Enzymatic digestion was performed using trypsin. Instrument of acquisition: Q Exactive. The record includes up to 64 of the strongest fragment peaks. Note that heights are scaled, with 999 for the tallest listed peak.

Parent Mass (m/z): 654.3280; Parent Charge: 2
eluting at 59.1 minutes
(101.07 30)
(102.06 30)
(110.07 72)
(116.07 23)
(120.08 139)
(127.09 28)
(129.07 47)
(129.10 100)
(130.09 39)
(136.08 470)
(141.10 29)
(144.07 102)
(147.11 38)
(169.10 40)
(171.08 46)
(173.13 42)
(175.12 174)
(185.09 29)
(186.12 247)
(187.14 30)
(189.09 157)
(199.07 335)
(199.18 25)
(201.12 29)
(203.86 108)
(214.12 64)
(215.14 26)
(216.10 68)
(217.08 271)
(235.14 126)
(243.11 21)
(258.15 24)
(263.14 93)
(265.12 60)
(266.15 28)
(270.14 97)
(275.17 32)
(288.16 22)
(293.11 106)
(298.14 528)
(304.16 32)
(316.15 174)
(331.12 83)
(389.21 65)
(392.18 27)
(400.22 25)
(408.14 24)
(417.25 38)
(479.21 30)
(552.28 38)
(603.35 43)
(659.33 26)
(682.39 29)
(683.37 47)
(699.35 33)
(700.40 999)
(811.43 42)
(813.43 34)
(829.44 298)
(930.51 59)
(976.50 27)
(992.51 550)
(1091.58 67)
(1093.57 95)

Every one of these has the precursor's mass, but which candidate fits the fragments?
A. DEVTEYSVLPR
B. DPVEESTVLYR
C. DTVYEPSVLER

Candidate C: DTVYEPSVLER.

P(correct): 0.99
Peaks accounted for: 102.06 = E immonium | 136.08 = Y immonium | 173.13 = TV-CO internal | 175.12 = y1+ | 185.09 = PS internal | 189.09 = a2+ | 199.07 = b2-H2O+ | 201.12 = TV internal | 217.08 = b2+ | 235.14 = VY-CO internal | 263.14 = VY internal | 265.12 = YE-CO internal | 288.16 = a3+ | 293.11 = YE internal | 298.14 = b3-H2O+ | 304.16 = y2+ | 316.15 = b3+ | 392.18 = VYE internal | 400.22 = y3-NH3+ | 417.25 = y3+ | 479.21 = b4+ | 603.35 = y5+ | 682.39 = y6-H2O+ | 683.37 = y6-NH3+ | 700.40 = y6+ | 811.43 = y7-H2O+ | 829.44 = y7+ | 992.51 = y8+ | 1091.58 = y9+